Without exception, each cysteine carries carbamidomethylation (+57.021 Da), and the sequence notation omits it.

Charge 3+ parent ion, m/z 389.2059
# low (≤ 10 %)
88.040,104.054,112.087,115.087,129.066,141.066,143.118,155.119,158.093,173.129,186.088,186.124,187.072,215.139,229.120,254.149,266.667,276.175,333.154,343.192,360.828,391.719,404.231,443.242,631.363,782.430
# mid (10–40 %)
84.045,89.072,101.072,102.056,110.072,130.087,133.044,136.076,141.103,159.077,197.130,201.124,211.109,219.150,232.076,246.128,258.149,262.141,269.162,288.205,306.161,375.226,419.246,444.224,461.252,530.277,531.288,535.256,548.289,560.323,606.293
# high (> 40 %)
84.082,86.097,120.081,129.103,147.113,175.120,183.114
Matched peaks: {"147.113": "y1+ +K", "262.141": "y2+ +D", "375.226": "y3+ +L", "535.256": "y4+ +C", "606.293": "y5+ +A", "276.175": "b2+ +KF", "404.231": "b3+ +Q", "461.252": "b4+ +G", "560.323": "b5+ +V", "631.363": "b6+ +A", "129.103": "y1-H2O+", "130.087": "y1-NH3+", "443.242": "b4-H2O+", "444.224": "b4-NH3+", "333.154": "internal-FQG", "84.045": "immonium Q-NH3", "84.082": "immonium K-NH3", "86.097": "immonium L/I", "88.040": "immonium D", "101.072": "immonium Q", "120.081": "immonium F", "133.044": "immonium C(cam)"}
What it could be:
#1 KFQGVACLDK	near certain
Precursor error: -0.2 ppm; Intensity explained: 48%; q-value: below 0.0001; From protein: Myeloid cell nuclear differentiation antigen (MNDA, P41218); Taxon: Homo sapiens; Neutral mass: 1164.596 Da; Order not fixed by the main ion series: K1-F2

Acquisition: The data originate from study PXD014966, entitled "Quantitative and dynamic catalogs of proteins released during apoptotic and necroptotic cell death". The specimen is from Homo sapiens. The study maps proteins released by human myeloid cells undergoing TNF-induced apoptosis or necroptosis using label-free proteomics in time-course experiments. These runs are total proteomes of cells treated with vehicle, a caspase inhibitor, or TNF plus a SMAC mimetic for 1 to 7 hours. Urea denaturation and sonication, DTT reduction, iodoacetamide alkylation, LysC/trypsin overnight digestion, C18 StageTip cleanup; label-free LC-MS/MS on Orbitrap instruments. Sample conditions: time: 7 h; method: label-free. The protease used was trypsin. Peptides were fragmented with HCD.